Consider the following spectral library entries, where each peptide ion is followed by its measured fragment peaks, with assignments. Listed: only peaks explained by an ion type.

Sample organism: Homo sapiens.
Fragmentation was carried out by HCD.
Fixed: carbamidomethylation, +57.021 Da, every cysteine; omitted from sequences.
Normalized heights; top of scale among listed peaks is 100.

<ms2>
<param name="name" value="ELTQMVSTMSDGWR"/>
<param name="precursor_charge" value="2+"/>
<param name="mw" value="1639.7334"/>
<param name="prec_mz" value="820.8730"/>
<mz>175.119 212.102 215.139 225.123 230.113 243.133 325.186 326.170 343.196 361.152 418.219 454.229 472.241 533.245 585.269 603.279 620.277 640.283 684.338 751.317 852.365 921.380 939.397 1038.466 1169.507 1280.539 1297.560 1398.618</mz>
<int>7 6 19 5 26 10 6 12 5 9 33 19 5 4 12 9 18 4 5 15 24 3 100 63 39 4 10 7</int>
<ann>"y1" "int(TQ-H2O)" "a2" "b2-H2O" "int(TQ)" "b2" "int(LTQ-H2O)" "b3-H2O" "int(LTQ)" "int(TQM)" "y3" "b4-H2O" "b4" "y4" "b5-H2O" "b5" "y5" "y11-H2O++" "b6-H2O" "y6" "y7" "y8-H2O" "y8" "y9" "y10" "b12" "y11" "y12"</ann>
</ms2>
Assignment confidence: 0.99

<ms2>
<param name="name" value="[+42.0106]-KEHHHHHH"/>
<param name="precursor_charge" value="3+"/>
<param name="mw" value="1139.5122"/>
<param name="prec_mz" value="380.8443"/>
<mz>110.072 143.118 156.077 249.099 267.110 272.161 275.126 284.131 293.136 352.659 412.184 421.190 430.193 476.707 485.713 546.278 549.244 567.258 574.272 704.314 848.400</mz>
<int>100 35 58 3 3 8 28 5 11 10 6 13 8 8 7 2 2 8 2 7 4</int>
<ann>"imm H" "a1" "y1" "int(EH-H2O)" "int(EH)" "a2" "y2-H2O" "y4++" "y2" "y5++" "y3-H2O" "y6++" "y3" "y7-H2O++" "y7++" "a4" "y4-H2O" "y4" "b4" "y5" "b6"</ann>
</ms2>
Assignment confidence: 0.99